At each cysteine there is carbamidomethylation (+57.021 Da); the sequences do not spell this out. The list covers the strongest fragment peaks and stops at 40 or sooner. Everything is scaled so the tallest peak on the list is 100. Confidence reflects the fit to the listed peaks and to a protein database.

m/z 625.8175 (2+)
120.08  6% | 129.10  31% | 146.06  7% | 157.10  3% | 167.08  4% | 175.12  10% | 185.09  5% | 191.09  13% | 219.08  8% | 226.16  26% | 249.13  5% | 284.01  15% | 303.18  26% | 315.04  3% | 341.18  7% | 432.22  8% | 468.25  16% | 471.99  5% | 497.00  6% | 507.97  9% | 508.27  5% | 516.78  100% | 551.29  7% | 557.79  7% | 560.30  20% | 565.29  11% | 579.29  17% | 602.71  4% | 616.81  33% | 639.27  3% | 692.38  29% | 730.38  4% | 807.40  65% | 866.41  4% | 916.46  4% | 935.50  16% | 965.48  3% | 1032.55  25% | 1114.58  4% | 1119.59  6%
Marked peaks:
ion	m/z
y(1) +R	175.12
y(2) +Q	303.18
y(3) +E	432.22
y(4) +F	579.29
y(5) +L	692.38
y(6) +D	807.40
y(7) +K	935.50
y(7)++	468.25
y(8) +P	1032.55
y(8)++	516.78
y(9) +S	1119.59
y(9)++	560.30
b(2) +MS	219.08
y(9)-H2O++	551.29
a(2)	191.09
p-H2O++	616.81
int SP-CO	157.10
int SP-H2O	167.08
int SP	185.09
int PK	226.16
int PKD	341.18
int PKDLFE	730.38
F immonium	120.08
Peptide call: MSPKDLFEQR (high, 99%)
PTMs: none | Chemical formula: C54H87N15O17S | Neutral mass: 1249.620 Da

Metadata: The origin of the sample is Homo sapiens. Peptides were generated by digestion with trypsin. Acquired with HCD fragmentation.